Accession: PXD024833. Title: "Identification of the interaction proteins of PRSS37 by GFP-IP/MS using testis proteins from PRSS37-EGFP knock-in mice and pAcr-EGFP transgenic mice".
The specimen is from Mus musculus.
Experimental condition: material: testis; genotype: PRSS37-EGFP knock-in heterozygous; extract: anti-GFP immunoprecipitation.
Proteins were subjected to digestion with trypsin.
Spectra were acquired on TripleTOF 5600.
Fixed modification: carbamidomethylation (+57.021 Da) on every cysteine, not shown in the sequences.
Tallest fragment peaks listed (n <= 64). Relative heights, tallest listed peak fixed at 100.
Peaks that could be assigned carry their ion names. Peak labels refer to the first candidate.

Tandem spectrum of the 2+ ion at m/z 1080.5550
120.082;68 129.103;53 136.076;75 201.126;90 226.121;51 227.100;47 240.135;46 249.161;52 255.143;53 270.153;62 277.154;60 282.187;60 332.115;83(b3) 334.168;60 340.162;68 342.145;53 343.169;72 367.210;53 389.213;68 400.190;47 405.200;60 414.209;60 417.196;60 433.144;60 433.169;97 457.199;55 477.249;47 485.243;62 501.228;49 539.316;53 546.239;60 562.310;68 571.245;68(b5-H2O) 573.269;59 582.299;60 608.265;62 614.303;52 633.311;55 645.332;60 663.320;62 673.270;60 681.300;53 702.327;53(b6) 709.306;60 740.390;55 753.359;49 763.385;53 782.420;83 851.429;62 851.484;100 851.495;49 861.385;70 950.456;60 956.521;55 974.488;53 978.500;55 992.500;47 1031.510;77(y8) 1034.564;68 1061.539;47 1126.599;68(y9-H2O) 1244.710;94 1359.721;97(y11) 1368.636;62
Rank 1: ESDKELVTNLMNQIQELR
Conf.: 60%
Neutral mass: 2159.095 Da